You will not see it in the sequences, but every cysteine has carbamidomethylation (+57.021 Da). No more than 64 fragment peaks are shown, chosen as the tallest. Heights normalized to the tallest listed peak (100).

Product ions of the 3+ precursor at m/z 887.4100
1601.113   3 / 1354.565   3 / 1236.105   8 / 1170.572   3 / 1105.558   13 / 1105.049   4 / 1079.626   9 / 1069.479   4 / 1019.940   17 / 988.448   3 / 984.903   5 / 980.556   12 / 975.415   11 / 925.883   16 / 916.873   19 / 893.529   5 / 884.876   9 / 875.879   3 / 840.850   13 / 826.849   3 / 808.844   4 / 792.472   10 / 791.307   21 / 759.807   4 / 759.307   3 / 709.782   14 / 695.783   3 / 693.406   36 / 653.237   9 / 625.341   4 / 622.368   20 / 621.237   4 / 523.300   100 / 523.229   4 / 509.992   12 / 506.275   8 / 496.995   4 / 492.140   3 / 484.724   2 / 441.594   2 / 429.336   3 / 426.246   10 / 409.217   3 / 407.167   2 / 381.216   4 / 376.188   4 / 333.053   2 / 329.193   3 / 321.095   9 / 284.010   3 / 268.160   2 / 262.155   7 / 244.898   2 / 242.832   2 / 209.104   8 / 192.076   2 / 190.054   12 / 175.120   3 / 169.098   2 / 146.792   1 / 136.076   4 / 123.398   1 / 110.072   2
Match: (ac)-M(ox)MMSDENHRDIYVSTVAVPPPGR
ID confidence: 85%
Formula: C112H178N32O37S3
Calculated monoisotopic mass: 2659.2193 Da
Mass error: -4.2 ppm
Backbone bonds with an ion: 15 of 22
Protein match: DDB1- and CUL4-associated factor 15 (DCAF15, Q66K64)
Location: 170-192
Protein's organism: Homo sapiens
Neutral mass: 2659.208 Da
Stretches of unproven order: S4-D10, P21-G22
Peak annotations:
175.120	y1+
329.193	y3+
426.246	y4+
523.300	y5+
262.155	y5++
622.368	y6+
693.406	y7+
792.472	y8+
893.529	y9+
980.556	y10+
1079.626	y11+
1105.049	y20++
1170.572	y21++
1236.105	y22++
190.054	b1+
321.095	b2+
653.237	b10++
709.782	b11++
791.307	b12++
840.850	b13++
1019.940	b17++
1069.479	b18++
409.217	y4-NH3+
506.275	y5-NH3+
925.883	b15-H2O++
975.415	b16-H2O++
110.072	imm(H)
136.076	imm(Y)

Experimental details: Source organism: Homo sapiens. MS/MS fragmentation: HCD.